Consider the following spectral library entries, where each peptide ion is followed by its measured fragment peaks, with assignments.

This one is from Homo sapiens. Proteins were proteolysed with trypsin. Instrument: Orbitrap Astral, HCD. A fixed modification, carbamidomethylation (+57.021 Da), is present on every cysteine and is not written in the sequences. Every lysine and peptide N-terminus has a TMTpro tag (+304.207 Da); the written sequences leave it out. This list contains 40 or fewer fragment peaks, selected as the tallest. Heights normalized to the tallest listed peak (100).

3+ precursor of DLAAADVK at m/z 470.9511
136.075 5
156.077 8
169.134 4
186.123 4
187.107 5
246.122 4
258.113 5
275.698 5 y2(2+)
305.212 7 cleaved tag
376.681 4
399.765 4
434.258 11
451.319 100 y1
480.767 5
533.322 24 b2
546.801 44
550.386 6 y2
594.124 6
604.362 57 b3
633.970 5
647.405 8 y3-H2O
665.412 8 y3
673.866 4
674.846 5
675.396 35 b4
705.696 27
705.861 9
705.921 36 precursor(2+)
706.592 4
712.837 4
724.836 5
730.353 4
749.939 4
756.626 4
772.439 5
861.462 26 b6
900.500 8
937.534 14
965.784 4
1353.140 5
Reliability: very strong, 99%

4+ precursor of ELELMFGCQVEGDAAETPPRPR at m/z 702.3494
120.080 84 F immonium
218.060 9 GC internal
230.169 11
272.171 12 y2
289.096 18 CQ internal
323.224 12
362.218 14 y6(2+)
434.256 26 b1
497.776 43 y9(2+)
525.311 9
547.340 20 b2
583.796 18 y11(2+)
605.351 21 y5-NH3
622.377 18 y5
636.704 15
648.315 38 y12(2+)
648.819 39 y12(2+) 13C
669.726 9
676.382 100 b3
697.855 27 y13(2+)
698.352 33 y13(2+) 13C
753.368 12 y14-NH3(2+)
753.869 17 y14-NH3(2+) 13C
760.314 12
762.380 16
762.894 9
789.466 82 b4
813.809 11
816.374 11
841.895 19 y15(2+)
861.896 9 y16-NH3(2+)
870.405 39 y16(2+)
870.911 68 y16(2+) 13C
892.493 9
908.501 10
920.505 49 b5
943.942 28 y17(2+)
944.441 42 y17(2+) 13C
994.537 9 y9
1101.718 10
Reliability: very strong, 99%